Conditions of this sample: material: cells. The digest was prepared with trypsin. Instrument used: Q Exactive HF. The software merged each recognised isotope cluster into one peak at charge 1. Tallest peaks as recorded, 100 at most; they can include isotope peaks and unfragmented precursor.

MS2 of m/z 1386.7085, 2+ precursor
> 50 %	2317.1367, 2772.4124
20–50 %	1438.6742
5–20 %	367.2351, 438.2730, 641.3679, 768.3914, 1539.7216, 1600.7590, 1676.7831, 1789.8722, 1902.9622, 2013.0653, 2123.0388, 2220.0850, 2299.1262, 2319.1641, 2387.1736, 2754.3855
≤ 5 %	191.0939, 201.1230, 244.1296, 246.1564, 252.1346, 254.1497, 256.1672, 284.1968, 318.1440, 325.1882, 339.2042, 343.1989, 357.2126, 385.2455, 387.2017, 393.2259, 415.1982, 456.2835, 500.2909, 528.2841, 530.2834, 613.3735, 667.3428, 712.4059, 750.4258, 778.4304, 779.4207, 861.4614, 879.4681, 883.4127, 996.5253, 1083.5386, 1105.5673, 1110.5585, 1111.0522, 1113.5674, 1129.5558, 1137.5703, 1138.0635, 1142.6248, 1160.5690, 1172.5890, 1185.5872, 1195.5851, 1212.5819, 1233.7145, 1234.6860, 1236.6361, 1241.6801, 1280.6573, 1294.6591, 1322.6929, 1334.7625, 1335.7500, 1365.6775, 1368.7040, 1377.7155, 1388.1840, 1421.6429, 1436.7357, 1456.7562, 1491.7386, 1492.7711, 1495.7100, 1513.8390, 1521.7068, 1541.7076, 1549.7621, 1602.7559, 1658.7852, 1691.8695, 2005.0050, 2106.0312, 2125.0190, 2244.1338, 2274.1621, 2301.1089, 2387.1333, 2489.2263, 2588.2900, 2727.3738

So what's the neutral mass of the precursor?
It is 2771.402 Da, since (m/z − 1.00728) × 2 gives that value.

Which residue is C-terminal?
Arginine [R].

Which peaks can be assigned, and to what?
246.1564	y(2) +AR
393.2259	y(3) +F
530.2834	y(4) +H
667.3428	y(5) +H
768.3914	y(6) +T
883.4127	y(7) +D
1083.5386	y(9) +SL
1212.5819	y(10) +E
1438.6742	y(12) +PE
1539.7216	y(13) +T
1676.7831	y(14) +H
1789.8722	y(15) +L
1902.9622	y(16) +L
2123.0388	y(18) +GY
2220.0850	y(19) +P
1110.5585	y(19)(2+)
2317.1367	y(20) +P
2489.2263	y(22) +TA
2588.2900	y(23) +V
1294.6591	y(23)(2+)
284.1968	b(3) +AIV
385.2455	b(4) +T
456.2835	b(5) +A
1233.7145	b(12)
1334.7625	b(13) +T
1421.6429	y(12)-NH3
1521.7068	y(13)-H2O
1658.7852	y(14)-H2O
2106.0312	y(18)-NH3
2299.1262	y(20)-H2O
1185.5872	y(21)-H2O(2+)
367.2351	b(4)-H2O
438.2730	b(5)-H2O
1377.7155	parent-H2O(2+)
2772.4124	parent
201.1230	int(VT)
252.1346	int(PPG)
318.1440	int(PGY)
415.1982	int(PPGY)
528.2841	int(PPGYL)
641.3679	int(PPGYLL)
1111.0522	y(19)(2+) iso1

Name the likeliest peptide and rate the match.
* AIVTAPPGYLLHTPEESLDTHHFAR: very strong, 99%

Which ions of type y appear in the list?
y2, y3, y4, y5, y6, y7, y9, y10, y12, y13, y14, y15, y16, y18, y19, y20, y22 and y23.